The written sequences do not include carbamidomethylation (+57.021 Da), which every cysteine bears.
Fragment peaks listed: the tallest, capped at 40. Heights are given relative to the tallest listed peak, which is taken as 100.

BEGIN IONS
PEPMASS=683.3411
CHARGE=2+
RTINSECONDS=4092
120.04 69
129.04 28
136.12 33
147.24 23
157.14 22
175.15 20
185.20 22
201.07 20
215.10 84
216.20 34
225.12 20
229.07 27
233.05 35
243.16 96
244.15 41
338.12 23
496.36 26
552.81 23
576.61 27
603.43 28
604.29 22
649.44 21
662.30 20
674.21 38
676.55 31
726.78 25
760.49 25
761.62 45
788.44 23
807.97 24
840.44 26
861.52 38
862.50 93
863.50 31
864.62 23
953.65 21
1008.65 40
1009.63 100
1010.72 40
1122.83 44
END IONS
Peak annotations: none made
Best match: no reliable match
Observed mass: 1364.668 Da

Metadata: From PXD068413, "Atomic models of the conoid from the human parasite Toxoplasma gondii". Sampled organism(s): Toxoplasma gondii. The digest was prepared with trypsin. Spectra from Orbitrap Eclipse. Expect fragment mass errors of up to 0.5 m/z.